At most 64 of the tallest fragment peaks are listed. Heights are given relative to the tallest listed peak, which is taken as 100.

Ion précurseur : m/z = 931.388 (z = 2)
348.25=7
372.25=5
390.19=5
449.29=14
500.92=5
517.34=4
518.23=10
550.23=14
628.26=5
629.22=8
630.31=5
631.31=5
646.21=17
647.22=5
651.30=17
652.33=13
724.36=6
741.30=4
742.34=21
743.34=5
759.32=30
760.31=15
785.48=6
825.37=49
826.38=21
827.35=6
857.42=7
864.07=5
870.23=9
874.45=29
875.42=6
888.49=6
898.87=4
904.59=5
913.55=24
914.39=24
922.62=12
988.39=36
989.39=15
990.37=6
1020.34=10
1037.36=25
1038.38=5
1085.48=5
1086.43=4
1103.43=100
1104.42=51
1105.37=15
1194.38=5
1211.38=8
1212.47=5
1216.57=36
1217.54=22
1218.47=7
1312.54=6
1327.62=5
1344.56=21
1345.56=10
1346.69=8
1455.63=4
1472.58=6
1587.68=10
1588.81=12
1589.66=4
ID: NC[+57.0215]DQQIDYC[+71.0371]TTTSNK (strong)
PTMs: carbamidomethylation on C2 and propionamide on C9 | Bond coverage: 11 of 14 | Order not fixed by the main ion series: N1-C2, S13-K15
Marked peaks: 348.25 [y3] | 390.19 [b3] | 449.29 [y4] | 518.23 [b4] | 550.23 [y5] | 628.26 [b5-H2O] | 629.22 [b5-NH3] | 646.21 [b5] | 647.22 [b5 isotope] | 651.30 [y6] | 741.30 [b6-H2O] | 742.34 [b6-NH3] | 743.34 [b6-NH3 isotope] | 759.32 [b6] | 760.31 [b6 isotope] | 825.37 [y7] | 826.38 [y7 isotope] | 857.42 [b7-NH3] | 874.45 [y14²⁺ or b7] | 922.62 [precursor-H2O²⁺] | 988.39 [y8] | 989.39 [y8 isotope] | 1020.34 [b8-NH3] | 1037.36 [b8] | 1038.38 [b8 isotope] | 1085.48 [y9-H2O] | 1103.43 [y9] | 1104.42 [y9 isotope] | 1194.38 [b9-NH3] | 1211.38 [b9] | 1212.47 [b9 isotope] | 1216.57 [y10] | 1217.54 [y10 isotope] | 1312.54 [b10] | 1327.62 [y11-NH3] | 1344.56 [y11] | 1345.56 [y11 isotope] | 1455.63 [y12-NH3] | 1472.58 [y12] | 1587.68 [y13] | 1588.81 [y13 isotope]

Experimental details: Species of origin: Magallana gigas. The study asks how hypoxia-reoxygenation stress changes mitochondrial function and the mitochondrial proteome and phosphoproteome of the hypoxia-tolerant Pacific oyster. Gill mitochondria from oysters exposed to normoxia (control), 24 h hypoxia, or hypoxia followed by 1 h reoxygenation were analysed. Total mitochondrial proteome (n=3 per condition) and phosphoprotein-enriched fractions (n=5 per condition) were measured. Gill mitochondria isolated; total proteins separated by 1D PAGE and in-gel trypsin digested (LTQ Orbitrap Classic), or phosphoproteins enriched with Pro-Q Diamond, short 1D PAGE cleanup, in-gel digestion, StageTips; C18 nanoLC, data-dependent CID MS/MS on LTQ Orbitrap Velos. The sample: material: gill mitochondria; extract: phosphoprotein-enriched mitochondrial proteins. For digestion, trypsin was used. Fragmentation: CID. Fragment m/z values are accurate only to about 0.5.